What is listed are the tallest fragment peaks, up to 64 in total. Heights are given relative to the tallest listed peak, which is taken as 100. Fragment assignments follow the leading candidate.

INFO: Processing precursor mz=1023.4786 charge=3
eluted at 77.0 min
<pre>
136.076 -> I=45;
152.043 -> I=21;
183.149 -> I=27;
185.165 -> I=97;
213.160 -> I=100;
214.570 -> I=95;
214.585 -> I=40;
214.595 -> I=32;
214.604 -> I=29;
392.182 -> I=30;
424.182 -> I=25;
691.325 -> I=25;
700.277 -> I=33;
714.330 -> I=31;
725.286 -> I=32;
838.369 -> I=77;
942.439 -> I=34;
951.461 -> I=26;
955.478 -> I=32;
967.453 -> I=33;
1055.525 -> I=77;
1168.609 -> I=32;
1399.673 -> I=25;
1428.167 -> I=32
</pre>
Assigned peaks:
  1055.525 y9
  136.076 imm Y
  942.439 y8
  700.277 internal PSEEEQ
  1168.609 y10
  955.478 y17^2
  714.330 y6
  1399.673 y12
Candidate: EQTTPSEEEQPISVNAC(cam)LIDISYSETK - 60%

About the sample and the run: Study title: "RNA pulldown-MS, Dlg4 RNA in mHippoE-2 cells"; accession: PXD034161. Species: Mus musculus. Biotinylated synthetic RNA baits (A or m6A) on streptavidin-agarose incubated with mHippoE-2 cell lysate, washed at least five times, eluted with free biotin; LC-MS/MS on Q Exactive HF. Recorded for this sample: strain: mHippoE-2; material: hippocampal cell line lysate; extract: RNA pulldown, streptavidin-agarose, biotin elution. Enzyme used for proteolysis: trypsin. Measured on Q Exactive HF.